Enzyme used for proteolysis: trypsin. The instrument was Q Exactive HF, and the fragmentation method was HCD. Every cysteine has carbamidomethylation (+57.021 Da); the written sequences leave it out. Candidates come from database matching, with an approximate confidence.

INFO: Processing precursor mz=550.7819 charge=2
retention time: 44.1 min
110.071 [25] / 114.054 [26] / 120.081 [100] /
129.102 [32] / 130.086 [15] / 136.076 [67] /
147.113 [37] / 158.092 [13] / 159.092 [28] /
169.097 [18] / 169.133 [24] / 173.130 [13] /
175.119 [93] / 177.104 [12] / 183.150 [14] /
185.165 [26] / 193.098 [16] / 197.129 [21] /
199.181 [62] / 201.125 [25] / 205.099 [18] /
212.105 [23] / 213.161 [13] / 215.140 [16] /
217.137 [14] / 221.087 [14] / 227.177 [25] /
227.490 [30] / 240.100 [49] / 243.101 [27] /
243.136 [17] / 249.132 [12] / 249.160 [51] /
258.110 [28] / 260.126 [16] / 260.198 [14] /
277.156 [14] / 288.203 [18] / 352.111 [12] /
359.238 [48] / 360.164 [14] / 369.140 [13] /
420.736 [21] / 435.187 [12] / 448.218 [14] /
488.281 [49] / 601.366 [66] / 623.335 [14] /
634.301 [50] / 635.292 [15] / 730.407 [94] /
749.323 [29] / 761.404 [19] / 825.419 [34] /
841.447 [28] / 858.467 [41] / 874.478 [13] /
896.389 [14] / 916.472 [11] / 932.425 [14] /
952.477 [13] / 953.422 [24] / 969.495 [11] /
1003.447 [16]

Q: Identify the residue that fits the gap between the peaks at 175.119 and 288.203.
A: The gap comes to 113.084. The residue that fits is leucine or isoleucine (L/I), residue mass 113.084.

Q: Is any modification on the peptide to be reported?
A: Yes, the peptide carries acetylation on the N-terminus.

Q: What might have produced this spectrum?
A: (+42.01)-AEQELEALR
Confidence: 99%

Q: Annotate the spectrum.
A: 114.054 b1 | 158.092 y1-NH3 | 175.119 y1 | 243.101 b2 | 288.203 y2 | 359.238 y3 | 420.736 y7-H2O++ | 488.281 y4 | 601.366 y5 | 730.407 y6 | 841.447 y7-NH3 | 858.467 y7 | 969.495 y8-H2O

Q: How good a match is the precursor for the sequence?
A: -1.5 ppm, based on a calculated m/z of 550.7828.